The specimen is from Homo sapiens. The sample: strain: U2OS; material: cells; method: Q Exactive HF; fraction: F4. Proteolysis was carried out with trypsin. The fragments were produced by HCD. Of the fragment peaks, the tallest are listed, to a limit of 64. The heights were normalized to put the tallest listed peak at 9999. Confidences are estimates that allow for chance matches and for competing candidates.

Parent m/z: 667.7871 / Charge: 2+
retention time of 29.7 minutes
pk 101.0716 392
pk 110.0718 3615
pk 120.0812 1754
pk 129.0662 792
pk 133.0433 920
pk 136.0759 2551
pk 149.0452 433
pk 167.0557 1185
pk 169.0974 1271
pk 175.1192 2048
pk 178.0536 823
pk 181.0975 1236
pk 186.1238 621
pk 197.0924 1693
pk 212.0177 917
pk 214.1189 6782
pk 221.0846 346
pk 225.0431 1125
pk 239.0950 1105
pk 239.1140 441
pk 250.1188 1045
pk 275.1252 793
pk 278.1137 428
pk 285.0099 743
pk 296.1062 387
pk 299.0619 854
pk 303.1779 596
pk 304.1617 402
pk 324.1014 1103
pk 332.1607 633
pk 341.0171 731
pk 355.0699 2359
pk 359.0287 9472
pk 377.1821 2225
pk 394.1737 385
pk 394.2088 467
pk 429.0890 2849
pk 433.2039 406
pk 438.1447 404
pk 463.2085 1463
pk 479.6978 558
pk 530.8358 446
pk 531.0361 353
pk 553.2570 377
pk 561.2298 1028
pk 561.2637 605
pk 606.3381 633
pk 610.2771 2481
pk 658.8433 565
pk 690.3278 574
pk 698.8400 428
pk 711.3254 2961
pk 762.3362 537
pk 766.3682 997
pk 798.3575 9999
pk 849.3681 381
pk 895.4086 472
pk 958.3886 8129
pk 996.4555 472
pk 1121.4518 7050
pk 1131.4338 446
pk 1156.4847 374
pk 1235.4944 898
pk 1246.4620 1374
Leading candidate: VNYC[+57.0215]STFC[+57.0215]QR (confidence 0.99)
Modifications: carbamidomethylation on C4 and carbamidomethylation on C8 | Molecular formula: C55H83N17O18S2 | Calculated mass: 1333.5543 Da | Explained intensity: 58% | Bonds covered: 9 of 9 | Stretches of unproven order: none
Peak annotations: 101.07 immonium Q, 120.08 immonium F, 133.04 immonium C(cam), 136.08 immonium Y, 175.12 y1+, 186.12 a2+, 197.09 b2-NH3+, 214.12 b2+, 250.12 internal NY-CO, 278.11 internal NY, 296.11 internal YC[+57.0215]-CO, 303.18 y2+, 324.10 internal YC[+57.0215], 377.18 b3+, 438.14 internal NYC[+57.0215], 463.21 y3+, 479.70 y7++, 561.23 y8++, 610.28 y4+, 711.33 y5+, 798.36 y6+, 958.39 y7+, 1121.45 y8+, 1235.49 y9+